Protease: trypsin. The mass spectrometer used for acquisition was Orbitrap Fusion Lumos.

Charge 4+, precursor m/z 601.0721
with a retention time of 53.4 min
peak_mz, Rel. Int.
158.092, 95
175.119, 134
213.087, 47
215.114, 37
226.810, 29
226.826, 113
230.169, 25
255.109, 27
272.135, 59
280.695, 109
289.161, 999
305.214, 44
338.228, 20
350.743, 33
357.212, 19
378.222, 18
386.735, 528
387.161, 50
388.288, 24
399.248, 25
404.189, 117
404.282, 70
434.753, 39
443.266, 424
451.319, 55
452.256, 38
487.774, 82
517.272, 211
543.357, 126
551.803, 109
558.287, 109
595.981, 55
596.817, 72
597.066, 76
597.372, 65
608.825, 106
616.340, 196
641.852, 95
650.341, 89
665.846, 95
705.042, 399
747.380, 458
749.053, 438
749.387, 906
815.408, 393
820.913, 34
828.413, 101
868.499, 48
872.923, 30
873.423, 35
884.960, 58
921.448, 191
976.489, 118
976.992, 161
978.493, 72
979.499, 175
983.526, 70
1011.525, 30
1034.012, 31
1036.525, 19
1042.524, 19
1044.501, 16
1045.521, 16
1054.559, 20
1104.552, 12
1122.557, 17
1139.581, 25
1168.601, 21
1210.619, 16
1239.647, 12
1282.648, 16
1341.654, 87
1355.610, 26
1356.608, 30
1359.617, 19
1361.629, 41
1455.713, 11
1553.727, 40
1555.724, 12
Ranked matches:
#1 (+304.21)-VRPDMAQNNADRLVIDGGR (99%)
Modifications: a TMTpro tag on the N-terminus; Monoisotopic mass: 2400.2617 Da; Precursor mass error: -1.0 ppm; Matched intensity: 62%; Bond coverage: 16 of 18; Observed mass: 2400.259 Da; Order not fixed by the main ion series: A10-D11
Fragment annotation: 289.161 -> y3, 386.735 -> b4 2+, 443.266 -> y8 2+, 705.042 -> b16 3+, 815.408 -> y15 2+, 517.272 -> y5, 616.340 -> y6, 921.448 -> y17 2+, 175.119 -> y1, 543.357 -> b2-NH3, 404.189 -> y4, 280.695 -> b2 2+, 551.803 -> b7 2+, 558.287 -> b12 3+, 608.825 -> b8 2+, 828.413 -> b12-NH3 2+, 665.846 -> b9 2+, 158.092 -> y1-NH3, 650.341 -> y12 2+, 487.774 -> b6 2+, 597.066 -> prec-NH3 4+ 13C, 596.817 -> prec-NH3 4+, 404.282 -> b1, 983.526 -> y9-NH3, 272.135 -> y3-NH3, 884.960 -> b13-NH3 2+, 595.981 -> b13 3+, 387.161 -> y4-NH3, 868.499 -> y8-NH3, 213.087 -> int PD, 305.214 -> cleaved tag, 434.753 -> y8-NH3 2+, 452.256 -> b5 2+, 215.114 -> y2-NH3, 873.423 -> y16 2+ 13C, 872.923 -> y16 2+, 1168.601 -> y11-NH3, 1054.559 -> y10-NH3, 378.222 -> b4-NH3 2+, 1282.648 -> y12-NH3